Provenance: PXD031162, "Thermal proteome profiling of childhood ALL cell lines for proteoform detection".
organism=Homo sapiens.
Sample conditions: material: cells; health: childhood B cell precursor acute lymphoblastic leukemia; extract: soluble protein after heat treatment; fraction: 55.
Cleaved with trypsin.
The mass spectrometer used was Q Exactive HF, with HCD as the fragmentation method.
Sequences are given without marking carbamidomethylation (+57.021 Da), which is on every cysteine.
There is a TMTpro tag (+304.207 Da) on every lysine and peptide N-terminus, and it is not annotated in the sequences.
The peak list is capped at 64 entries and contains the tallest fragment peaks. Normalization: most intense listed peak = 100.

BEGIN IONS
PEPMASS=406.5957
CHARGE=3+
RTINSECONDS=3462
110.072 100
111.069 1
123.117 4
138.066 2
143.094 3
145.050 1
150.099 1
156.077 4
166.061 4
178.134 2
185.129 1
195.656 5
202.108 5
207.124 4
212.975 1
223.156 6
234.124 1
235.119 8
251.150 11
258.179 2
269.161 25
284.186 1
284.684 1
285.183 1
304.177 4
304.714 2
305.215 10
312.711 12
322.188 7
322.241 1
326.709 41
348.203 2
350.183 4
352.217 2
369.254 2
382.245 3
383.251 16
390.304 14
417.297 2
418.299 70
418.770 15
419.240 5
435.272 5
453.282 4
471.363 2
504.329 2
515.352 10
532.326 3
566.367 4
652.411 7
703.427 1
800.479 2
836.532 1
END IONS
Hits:
#1 IPHLAIHL [favoured]
#2 LPHLALHL [outside chance]
I/L variants: identical fragment masses.
Observed mass: 1216.765 Da
Ions assigned (best match):
  110.072 immonium H
  418.299 b1
  326.709 b3(2+)
  269.161 y2
  383.251 b4(2+)
  418.770 b5(2+)
  390.304 a1
  251.150 y2-18
  305.215 cleaved tag
  515.352 b2
  235.119 PH internal
  322.188 HLA internal
  652.411 b3
  435.272 y4-18
  419.240 PHLA internal
  453.282 y4
  207.124 PH-28 internal
  566.367 y5
  532.326 PHLAI internal
  382.245 y3
  348.203 PHL internal
  352.217 y6(2+)
  800.479 y7
  185.129 LA internal
  703.427 y6
  836.532 b5